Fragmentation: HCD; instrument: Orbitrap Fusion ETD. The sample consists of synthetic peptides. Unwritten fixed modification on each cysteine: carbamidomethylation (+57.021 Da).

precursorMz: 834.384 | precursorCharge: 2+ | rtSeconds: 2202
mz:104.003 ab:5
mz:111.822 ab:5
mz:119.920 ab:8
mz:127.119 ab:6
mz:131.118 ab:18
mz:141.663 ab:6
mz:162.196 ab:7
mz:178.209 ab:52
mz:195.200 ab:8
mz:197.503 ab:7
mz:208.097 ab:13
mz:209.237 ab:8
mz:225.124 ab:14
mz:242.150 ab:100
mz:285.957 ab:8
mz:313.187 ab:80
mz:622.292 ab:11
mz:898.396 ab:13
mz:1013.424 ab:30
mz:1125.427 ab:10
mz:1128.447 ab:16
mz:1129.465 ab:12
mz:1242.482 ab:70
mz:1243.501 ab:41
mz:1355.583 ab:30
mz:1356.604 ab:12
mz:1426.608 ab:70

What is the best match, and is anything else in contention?
LQALNDDFEEMNTK, 99%

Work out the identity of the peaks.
[(622.29, "y5"), (898.40, "y7"), (1013.42, "y8"), (1128.45, "y9"), (1242.48, "y10"), (1355.58, "y11"), (1426.61, "y12"), (242.15, "b2"), (313.19, "b3"), (225.12, "b2-NH3")]

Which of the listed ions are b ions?
b2 and b3.

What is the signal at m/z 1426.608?
m/z 1426.608: y12, the last 12 residues (ALNDDFEEMNTK), charge 1+.

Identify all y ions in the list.
y5, y7, y8, y9, y10, y11 and y12.

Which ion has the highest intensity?
m/z 242.150 corresponds to b2, i.e. the first 2 residues (LQ), charge 1+.